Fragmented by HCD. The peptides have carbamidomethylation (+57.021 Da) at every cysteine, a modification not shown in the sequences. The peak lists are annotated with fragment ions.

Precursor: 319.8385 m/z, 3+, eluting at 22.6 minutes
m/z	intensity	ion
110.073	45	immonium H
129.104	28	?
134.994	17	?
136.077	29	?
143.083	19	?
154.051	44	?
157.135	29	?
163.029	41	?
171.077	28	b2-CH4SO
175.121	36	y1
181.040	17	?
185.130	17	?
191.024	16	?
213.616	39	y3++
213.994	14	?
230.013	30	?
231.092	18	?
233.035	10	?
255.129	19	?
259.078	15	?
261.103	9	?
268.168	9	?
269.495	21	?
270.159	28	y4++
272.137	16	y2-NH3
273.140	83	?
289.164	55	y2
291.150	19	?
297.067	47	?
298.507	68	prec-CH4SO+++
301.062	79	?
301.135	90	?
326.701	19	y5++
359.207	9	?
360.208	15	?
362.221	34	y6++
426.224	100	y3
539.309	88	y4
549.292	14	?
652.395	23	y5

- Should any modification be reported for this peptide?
  Yes, list oxidation on M2.

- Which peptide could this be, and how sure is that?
  SM[+15.9949]ALIHNR (prob. 0.99)

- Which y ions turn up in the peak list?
  y1, y2, y3, y4, y5 and y6.

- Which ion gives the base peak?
  The ion y3 accounts for m/z 426.224: the last 3 residues (HNR), charge 1+.

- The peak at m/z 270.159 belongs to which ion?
  The peak at m/z 270.159 comes from y4++, that is, the last 4 residues (IHNR), charge 2+.

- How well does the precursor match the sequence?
  With a calculated m/z of 319.8360, the error comes to +7.8 ppm.